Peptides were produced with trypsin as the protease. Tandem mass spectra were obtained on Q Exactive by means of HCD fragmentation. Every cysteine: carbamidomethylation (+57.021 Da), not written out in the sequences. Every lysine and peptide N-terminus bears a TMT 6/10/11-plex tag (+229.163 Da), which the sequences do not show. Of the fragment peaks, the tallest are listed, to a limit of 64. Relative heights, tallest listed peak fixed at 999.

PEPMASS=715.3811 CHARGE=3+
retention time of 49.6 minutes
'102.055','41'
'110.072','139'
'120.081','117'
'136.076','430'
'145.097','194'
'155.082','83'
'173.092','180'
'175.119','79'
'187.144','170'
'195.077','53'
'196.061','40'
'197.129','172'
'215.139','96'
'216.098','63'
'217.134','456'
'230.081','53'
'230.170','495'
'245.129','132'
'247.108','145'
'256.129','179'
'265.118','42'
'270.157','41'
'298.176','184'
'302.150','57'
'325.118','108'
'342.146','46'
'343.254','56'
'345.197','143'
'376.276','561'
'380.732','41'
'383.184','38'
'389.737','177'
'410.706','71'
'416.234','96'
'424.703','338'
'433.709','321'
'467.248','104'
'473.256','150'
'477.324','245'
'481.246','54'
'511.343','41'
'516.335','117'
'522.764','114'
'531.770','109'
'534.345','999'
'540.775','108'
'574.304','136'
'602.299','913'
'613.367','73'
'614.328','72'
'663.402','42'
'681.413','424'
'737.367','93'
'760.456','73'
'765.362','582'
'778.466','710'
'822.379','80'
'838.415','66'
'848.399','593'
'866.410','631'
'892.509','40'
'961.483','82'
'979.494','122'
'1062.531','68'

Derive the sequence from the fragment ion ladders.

The 3+ precursor at m/z 715.3811 corresponds to a neutral mass of 2143.121 Da.

The y ladder begins at 19.018 (water plus a proton) and is read from the C-terminus:
y1 376.276: +357.258 = K(+229.16)
y2 477.324: +101.048 = T
y3 534.345: +57.021 = G
y4 681.413: +147.068 = F
y5 778.466: +97.053 = P
y6 892.509: +114.043 = N
Step from the last y ion to MH+: 1251.62 = residues left unassigned

b ladder, read from the N-terminal end, beginning with a proton (1.007):
b1 345.197: +344.190 = D with the terminal +229.16
b2 416.234: +71.037 = A
b3 473.256: +57.022 = G
b4 602.299: +129.043 = E
b5 765.362: +163.063 = Y
b6 866.410: +101.048 = T
b7 979.494: +113.084 = L/I

b 979.494 plus y 892.509 differs from the neutral mass plus two protons by 273.13 = possibly C(+57.02) + L/I (order not shown)

These steps get as far as DAGEYTL{273.13}NPFGTK, leaving the gaps open. L = Leu or Ile.

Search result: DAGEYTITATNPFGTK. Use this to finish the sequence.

273.13 = TAT (calculated 273.132)
The whole peptide comes to 2143.120 Da, against 2143.121 measured.

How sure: 0.99
Peak assignments:
376.276 → y1
477.324 → y2
534.345 → y3
681.413 → y4
778.466 → y5
389.737 → y5^2
892.509 → y6
345.197 → b1
416.234 → b2
473.256 → b3
602.299 → b4
765.362 → b5
866.410 → b6
979.494 → b7
516.335 → y3-H2O
663.402 → y4-H2O
760.456 → y5-H2O
380.732 → y5-H2O^2
848.399 → b6-H2O
961.483 → b7-H2O
1062.531 → b8-H2O
574.304 → a4
737.367 → a5
838.415 → a6
145.097 → int. TA-CO
155.082 → int. TA-H2O
173.092 → int. TA
187.144 → int. TI-CO
197.129 → int. TI-H2O
215.139 → int. TI
216.098 → int. TN
217.134 → int. PF-CO
245.129 → int. PF
247.108 → int. YT-H2O
265.118 → int. YT
302.150 → int. PFG
102.055 → imm. E
120.081 → imm. F
136.076 → imm. Y
230.170 → tag ion